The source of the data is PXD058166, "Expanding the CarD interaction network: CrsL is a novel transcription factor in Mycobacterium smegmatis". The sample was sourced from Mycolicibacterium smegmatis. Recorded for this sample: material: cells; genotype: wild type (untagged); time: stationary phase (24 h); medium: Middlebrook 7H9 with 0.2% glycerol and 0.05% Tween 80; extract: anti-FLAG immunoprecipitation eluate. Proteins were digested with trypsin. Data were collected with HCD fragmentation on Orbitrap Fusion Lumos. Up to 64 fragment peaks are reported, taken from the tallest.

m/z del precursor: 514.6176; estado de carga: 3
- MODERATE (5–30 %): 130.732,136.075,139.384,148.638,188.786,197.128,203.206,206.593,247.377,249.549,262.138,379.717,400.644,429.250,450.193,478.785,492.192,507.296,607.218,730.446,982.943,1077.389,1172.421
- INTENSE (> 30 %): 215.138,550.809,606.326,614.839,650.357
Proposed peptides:
#1 EIAQSGVVSVSRGPR [very high, 99%]
Modifications: none
Molecular formula: C64H112N22O22
Calculated monoisotopic mass: 1540.8322 Da
Matched intensity: 62%
Measured neutral mass: 1540.831 Da
Fragment ions: [(215.138, "a2"), (379.717, "y7²⁺"), (429.250, "y8²⁺"), (478.785, "y9²⁺"), (507.296, "y10²⁺"), (550.809, "y11²⁺"), (606.326, "y12-NH3²⁺"), (614.839, "y12²⁺"), (650.357, "y13²⁺")]